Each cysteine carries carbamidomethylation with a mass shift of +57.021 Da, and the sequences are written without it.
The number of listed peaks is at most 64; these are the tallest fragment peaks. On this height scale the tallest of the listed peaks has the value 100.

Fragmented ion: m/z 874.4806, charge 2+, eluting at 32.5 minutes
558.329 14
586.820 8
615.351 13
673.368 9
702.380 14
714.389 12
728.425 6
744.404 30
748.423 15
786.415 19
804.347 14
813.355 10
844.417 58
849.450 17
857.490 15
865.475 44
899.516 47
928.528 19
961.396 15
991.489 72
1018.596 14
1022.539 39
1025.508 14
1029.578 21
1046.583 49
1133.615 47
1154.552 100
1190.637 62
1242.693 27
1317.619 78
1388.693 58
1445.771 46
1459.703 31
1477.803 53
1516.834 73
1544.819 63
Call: NRPIASFIFSGPTGVGK - confident, 99%
Modifications: none
Molecular formula: C80H126N22O22
Precursor mass error: +2.8 ppm
Matched intensity: 46%
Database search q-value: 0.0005
Cleavage: one end was not made by the enzyme
Fragment annotation: 558.33 = y6, 586.82 = b11-H2O^2+, 615.35 = y7, 702.38 = y8, 714.39 = b14-H2O^2+, 849.45 = y9, 865.48 = parent-H2O^2+, 899.52 = b8, 1046.58 = b9, 1133.62 = b10, 1190.64 = b11, 1445.77 = b14, 1477.80 = y15, 1516.83 = a15, 1544.82 = b15

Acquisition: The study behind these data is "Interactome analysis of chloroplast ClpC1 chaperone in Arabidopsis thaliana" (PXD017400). Sample species: Arabidopsis thaliana. Experimental condition: material: rosette leaf, StrepTactin affinity eluate. Proteins were proteolysed with trypsin. Data acquired on Q Exactive.